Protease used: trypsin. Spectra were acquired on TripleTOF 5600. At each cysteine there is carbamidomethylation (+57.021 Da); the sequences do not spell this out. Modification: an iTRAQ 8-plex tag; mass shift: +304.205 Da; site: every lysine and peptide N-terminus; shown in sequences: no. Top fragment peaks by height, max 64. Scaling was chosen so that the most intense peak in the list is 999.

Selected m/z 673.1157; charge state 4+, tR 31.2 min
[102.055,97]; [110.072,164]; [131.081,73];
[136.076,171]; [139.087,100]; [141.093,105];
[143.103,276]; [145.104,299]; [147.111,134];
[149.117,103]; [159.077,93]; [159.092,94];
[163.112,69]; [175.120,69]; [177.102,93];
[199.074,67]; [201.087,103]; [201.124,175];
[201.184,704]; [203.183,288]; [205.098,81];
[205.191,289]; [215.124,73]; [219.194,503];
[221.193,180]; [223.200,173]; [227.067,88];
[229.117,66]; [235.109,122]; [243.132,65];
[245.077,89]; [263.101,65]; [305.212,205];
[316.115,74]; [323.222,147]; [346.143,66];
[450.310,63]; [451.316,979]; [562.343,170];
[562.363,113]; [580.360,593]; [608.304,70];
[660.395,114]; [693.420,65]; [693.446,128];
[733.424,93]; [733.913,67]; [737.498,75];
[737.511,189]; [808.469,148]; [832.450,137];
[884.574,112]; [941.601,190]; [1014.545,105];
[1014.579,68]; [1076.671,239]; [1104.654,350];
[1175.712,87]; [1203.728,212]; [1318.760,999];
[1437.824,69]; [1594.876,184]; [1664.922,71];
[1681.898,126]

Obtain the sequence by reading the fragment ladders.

The precursor ion (m/z 673.1157, charge 4+) has a neutral mass of 2688.434 Da.

y-ion ladder, read starting at the C-terminus, from H2O plus a proton (19.018):
y1 451.316: +432.298 = K(+304.21)
y2 580.360: +129.044 = E
y3 693.446: +113.086 = L/I
y4 808.469: +115.023 = D
Subtract the last y ion from the whole peptide (MH+): 1880.97 = a gap, not read here

The b ions, taken from the N-terminus, build up from a proton (1.007):
b1 737.511: +736.504 = K(+304.21) with the terminal +304.21
b2 884.574: +147.063 = F
b3 941.601: +57.027 = G
b4 1104.654: +163.053 = Y
b5 1203.728: +99.074 = V
b6 1318.760: +115.032 = D
b8 1594.876: +276.116 = a gap that could be E + F
b9 1681.898: +87.022 = S

b 1681.898 plus y 808.469 differs from the neutral mass plus two protons by 200.08 = a gap that could be A + E

Partial sequence: KFGYVD{276.116}S{200.08}DLEK. Any L could be I.

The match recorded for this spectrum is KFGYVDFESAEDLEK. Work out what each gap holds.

FE weighs 276.111, for the gap of 276.116.
AE weighs 200.080, for the gap of 200.08.
Peptide mass: 2688.441 Da (calculated).

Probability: 99%
Matched peaks:
ion	m/z
Imm-E	102.055
SA-28 internal	131.081
Imm-Y	136.076
SA internal	159.077
FG-28 internal	177.102
AE internal	201.087
DL-28 internal	201.124
FG internal	205.098
ED-18 internal	227.067
DL internal	229.117
DF-28 internal	235.109
LE internal	243.132
ED internal	245.077
DF internal	263.101
whole tag	305.212
AED internal	316.115
y1	451.316
y2-18	562.343
y2	580.360
y3	693.446
b7^2+	733.424
b1	737.511
y4	808.469
b9-18^2+	832.450
b2	884.574
b3	941.601
a4	1076.671
b4	1104.654
b5	1203.728
b6	1318.760
b8	1594.876
b9	1681.898